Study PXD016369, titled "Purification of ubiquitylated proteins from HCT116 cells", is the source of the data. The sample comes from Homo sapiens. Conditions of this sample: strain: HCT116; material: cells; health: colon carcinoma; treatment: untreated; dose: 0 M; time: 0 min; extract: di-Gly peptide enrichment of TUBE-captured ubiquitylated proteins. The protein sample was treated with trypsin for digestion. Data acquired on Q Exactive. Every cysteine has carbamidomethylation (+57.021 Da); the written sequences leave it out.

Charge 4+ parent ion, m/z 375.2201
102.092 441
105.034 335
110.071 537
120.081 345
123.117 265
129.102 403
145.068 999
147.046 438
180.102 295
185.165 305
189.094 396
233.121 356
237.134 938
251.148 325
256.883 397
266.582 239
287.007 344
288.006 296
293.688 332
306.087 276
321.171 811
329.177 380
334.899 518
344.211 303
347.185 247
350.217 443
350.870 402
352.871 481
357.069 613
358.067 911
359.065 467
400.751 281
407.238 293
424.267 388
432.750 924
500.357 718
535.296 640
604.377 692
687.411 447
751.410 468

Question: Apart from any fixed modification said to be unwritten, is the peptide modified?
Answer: The answer is yes: oxidation on M8.

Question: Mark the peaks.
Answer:
- immonium H, 110.071
- y1-H2O, 129.102
- b2, 237.134
- y5-H2O 2+, 293.688
- b3, 350.217
- y7-CH4SO 2+, 400.751
- b4, 407.238
- y7 2+, 432.750
- b5, 535.296
- y5, 604.377
- y6-CH4SO, 687.411
- y6, 751.410

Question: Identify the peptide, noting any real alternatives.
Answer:
1. VHIGQVIM[Oxidation]SIRTK | near certain, 99%

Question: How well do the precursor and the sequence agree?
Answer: By calculation the m/z is 375.2197, which means an error of +1.0 ppm.